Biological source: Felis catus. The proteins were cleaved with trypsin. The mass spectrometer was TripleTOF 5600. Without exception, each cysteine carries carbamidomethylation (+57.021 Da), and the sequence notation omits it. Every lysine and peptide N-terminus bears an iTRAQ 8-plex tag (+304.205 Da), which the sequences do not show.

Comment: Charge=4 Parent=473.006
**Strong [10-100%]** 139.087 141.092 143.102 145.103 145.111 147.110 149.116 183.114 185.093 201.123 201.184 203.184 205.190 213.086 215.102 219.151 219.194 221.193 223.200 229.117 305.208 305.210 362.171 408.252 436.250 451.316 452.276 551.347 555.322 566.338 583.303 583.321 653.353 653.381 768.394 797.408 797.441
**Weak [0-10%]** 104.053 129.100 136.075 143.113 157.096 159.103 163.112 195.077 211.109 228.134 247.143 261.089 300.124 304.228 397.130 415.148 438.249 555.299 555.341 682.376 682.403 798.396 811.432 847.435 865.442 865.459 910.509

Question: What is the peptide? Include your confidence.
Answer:
1. MFVDLNPDSDK (90%)

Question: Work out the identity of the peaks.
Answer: [(451.32, "y1"), (566.34, "y2"), (653.38, "y3"), (768.39, "y4"), (865.46, "y5"), (436.25, "b1"), (583.32, "b2"), (682.40, "b3"), (797.41, "b4"), (910.51, "b5"), (847.44, "y5-H2O"), (408.25, "a1"), (555.32, "a2"), (362.17, "FVD internal"), (104.05, "imm M"), (305.21, "intact tag")]

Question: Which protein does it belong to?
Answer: Guanine nucleotide-binding protein subunit alpha (GNAQ, A0ABI7XRG4), residues 337 to 347 (shared; other genes: 1).

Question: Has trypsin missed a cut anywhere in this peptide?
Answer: None present.

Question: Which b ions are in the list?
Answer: b1, b2, b3, b4 and b5.